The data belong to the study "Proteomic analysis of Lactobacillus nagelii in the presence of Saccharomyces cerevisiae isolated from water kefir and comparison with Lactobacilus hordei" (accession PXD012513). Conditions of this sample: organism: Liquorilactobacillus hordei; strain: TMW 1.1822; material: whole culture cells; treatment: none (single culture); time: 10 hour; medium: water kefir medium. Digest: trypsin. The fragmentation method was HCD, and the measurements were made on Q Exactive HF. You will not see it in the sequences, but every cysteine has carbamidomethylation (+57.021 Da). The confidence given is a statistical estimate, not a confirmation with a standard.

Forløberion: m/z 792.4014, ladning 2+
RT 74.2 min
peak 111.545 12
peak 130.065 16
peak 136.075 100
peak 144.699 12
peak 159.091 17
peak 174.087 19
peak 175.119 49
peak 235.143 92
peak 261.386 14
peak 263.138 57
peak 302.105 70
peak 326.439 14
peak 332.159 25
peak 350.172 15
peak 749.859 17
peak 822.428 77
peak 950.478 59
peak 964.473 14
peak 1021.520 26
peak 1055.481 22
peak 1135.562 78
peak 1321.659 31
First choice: YVSVNAQGQAMFIR
How sure: confident
Calculated mass: 1582.7926 Da
Error: -2.7 ppm
Intensity explained: 73%
Protein: Arsenical resistance operon transcriptional repressor ArsD (BSQ50_12010, A0A3S6R3G6)
Protein positions: 35-48
Protein's organism: Liquorilactobacillus nagelii
Peaks accounted for: 136.08 -> immonium Y, 235.14 -> a2, 1135.56 -> y10, 822.43 -> y7, 950.48 -> y8, 263.14 -> b2, 175.12 -> y1, 1321.66 -> y12, 1021.52 -> y9, 332.16 -> b3-H2O, 350.17 -> b3